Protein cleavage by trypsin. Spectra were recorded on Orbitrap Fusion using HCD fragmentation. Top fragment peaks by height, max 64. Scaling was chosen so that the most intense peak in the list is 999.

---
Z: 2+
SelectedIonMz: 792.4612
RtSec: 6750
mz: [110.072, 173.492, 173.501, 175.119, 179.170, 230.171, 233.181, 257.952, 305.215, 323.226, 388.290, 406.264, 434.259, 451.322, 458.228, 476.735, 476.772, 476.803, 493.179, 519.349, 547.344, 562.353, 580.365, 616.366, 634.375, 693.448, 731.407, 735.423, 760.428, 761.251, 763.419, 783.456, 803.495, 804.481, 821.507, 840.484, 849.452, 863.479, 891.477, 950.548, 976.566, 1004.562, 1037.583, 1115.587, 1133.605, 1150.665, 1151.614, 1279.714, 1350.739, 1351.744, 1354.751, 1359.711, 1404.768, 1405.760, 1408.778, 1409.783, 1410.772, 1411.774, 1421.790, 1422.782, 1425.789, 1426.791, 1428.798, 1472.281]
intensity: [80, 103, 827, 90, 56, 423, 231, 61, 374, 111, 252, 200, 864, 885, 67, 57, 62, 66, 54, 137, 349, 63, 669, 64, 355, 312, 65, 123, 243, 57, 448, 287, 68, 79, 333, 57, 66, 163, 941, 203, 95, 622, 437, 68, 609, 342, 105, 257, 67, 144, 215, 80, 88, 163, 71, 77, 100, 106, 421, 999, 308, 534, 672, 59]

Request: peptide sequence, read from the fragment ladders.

With a charge of 2+, the precursor at m/z 792.4612 amounts to 1582.908 Da as a neutral molecule.

y ions: C-terminus first, starting mass water plus a proton (19.018):
y1 451.322: +432.304 = K(+304.21)
y2 580.365: +129.043 = E
y3 693.448: +113.083 = L/I
y4 821.507: +128.059 = Q
y5 950.548: +129.041 = E
y6 1037.583: +87.035 = S
y7 1150.665: +113.082 = L/I
What remains between the final y ion and the whole peptide (MH+)? 433.25 = E with the terminal +304.21

b ions read from the N-terminal end; the starting point is a proton (1.007):
b1 434.259: +433.252 = E with the terminal +304.21
b2 547.344: +113.085 = L/I
b3 634.375: +87.031 = S
b4 763.419: +129.044 = E
b5 891.477: +128.058 = Q
b6 1004.562: +113.085 = L/I
b7 1133.605: +129.043 = E
Final b -> MH+ less water: 432.30 = K(+304.21)

matched_peptide = [TMTpro]-ELSEQIEK[TMTpro]; calculated_mass = 1582.906 Da. The masses do not tell L from I, so that choice is not read from the ladders.

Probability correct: 99%
Peaks accounted for:
intact tag: 305.215
a1: 406.264
b1: 434.259
y1: 451.322
int(LSEQ): 458.228
a2: 519.349
b2: 547.344
y2-H2O: 562.353
y2: 580.365
b3-H2O: 616.366
b3: 634.375
y3: 693.448
a4: 735.423
b4: 763.419
p-H2O^2+: 783.456
y4-H2O: 803.495
y4-NH3: 804.481
y4: 821.507
a5: 863.479
b5: 891.477
y5: 950.548
a6: 976.566
b6: 1004.562
y6: 1037.583
b7-H2O: 1115.587
b7: 1133.605
y7: 1150.665